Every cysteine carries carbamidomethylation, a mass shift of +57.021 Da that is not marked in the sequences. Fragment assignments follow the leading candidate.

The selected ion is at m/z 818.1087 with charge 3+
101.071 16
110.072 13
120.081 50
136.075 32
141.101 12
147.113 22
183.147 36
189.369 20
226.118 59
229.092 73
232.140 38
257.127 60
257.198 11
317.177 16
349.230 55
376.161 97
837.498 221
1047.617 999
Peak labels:
immonium Q: 101.071
immonium H: 110.072
immonium F: 120.081
immonium Y: 136.075
y1: 147.113
b2: 229.092
b3: 376.161
y9: 837.498
y11: 1047.617
Interpretation: NNFYGGNGIVGAQIPLGAGIALAHK - low
Observed mass: 2451.304 Da

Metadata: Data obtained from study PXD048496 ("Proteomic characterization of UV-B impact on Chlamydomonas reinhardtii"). The sample was prepared from Chlamydomonas reinhardtii. Sample conditions: material: cells, membrane-enriched pellet; treatment: UV-B; time: 16 h; medium: High Salt Medium. Digestion of the proteins employed trypsin. Recorded on Q Exactive HF.